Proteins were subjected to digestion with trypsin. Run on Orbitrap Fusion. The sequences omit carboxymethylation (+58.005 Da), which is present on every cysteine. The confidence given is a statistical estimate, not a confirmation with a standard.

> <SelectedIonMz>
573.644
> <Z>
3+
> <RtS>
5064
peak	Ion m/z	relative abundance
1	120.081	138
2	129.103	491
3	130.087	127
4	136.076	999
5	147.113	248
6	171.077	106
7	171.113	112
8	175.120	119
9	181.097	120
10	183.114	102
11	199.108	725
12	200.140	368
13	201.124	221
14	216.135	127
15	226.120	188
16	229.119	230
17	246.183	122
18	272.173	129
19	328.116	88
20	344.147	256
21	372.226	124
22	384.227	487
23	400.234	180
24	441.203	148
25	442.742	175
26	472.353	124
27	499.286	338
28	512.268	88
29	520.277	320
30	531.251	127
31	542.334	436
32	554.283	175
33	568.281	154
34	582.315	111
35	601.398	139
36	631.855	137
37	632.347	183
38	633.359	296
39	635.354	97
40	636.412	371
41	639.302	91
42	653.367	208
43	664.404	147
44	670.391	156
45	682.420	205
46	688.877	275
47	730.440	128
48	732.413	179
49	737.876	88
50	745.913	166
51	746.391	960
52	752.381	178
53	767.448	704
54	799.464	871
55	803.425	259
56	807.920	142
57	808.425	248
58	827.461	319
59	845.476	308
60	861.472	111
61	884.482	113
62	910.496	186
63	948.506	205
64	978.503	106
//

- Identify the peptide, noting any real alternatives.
  LDDLVSKSEVLGTQSK - almost certain

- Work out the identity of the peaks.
  129.10 (y1-H2O); 130.09 (y1-NH3); 147.11 (y1); 201.12 (a2); 216.14 (y2-H2O); 229.12 (b2); 344.15 (b3); 520.28 (y5); 582.32 (y11++); 631.86 (y12++); 633.36 (y6); 745.91 (y14++); 803.43 (y15++); 861.47 (y8); 948.51 (y9)

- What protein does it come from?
  Synaptobrevin homolog YKT6 (YKT6, O15498), residues 167 to 182.

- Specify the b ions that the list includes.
  b2 and b3.

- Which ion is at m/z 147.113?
  Ion: y1. m/z: 147.113. Corresponds to the last residue (K), charge 1+.

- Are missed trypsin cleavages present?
  1 (after K7).